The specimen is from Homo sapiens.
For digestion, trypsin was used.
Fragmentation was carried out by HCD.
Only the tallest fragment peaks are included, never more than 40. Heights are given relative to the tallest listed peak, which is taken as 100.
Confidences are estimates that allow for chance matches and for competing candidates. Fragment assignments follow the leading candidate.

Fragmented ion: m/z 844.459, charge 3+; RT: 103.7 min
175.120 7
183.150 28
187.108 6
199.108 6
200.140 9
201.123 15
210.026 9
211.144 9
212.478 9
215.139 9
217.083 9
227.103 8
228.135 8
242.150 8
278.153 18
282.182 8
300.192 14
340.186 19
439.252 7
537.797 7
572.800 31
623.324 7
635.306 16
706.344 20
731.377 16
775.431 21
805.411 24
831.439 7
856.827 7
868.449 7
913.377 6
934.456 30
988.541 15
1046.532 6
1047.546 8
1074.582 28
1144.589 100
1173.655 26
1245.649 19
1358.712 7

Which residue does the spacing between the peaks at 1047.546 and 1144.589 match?
The observed gap, 97.043, agrees with the residue mass of proline (P), 97.053.

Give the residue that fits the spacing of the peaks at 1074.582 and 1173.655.
Observed difference: 99.073. Matching residue: valine (V). Residue mass: 99.068.

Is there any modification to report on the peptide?
None to report.

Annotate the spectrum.
183.150 (internal-PI-28), 187.108 (internal-SV), 199.108 (internal-TP), 201.123 (b_2), 211.144 (internal-PI), 215.139 (internal-LT), 242.150 (internal-IQ), 278.153 (y_2), 282.182 (b_3-18), 300.192 (b_3), 340.186 (internal-PIE), 439.252 (internal-PIEV), 537.797 (b_9(2+)), 572.800 (y_10(2+)), 623.324 (y_11(2+)), 635.306 (y_5), 706.344 (y_6), 805.411 (y_7), 934.456 (y_8), 1047.546 (y_9), 1074.582 (b_9), 1144.589 (y_10), 1173.655 (b_10), 1245.649 (y_11), 1358.712 (y_12)

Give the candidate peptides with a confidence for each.
ISVIQKEEFVLTPIEVAIEDMK, probability 99%

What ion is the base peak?
That's y_10 at m/z 1144.589, in other words the last 10 residues (PIEVAIEDMK), charge 1+.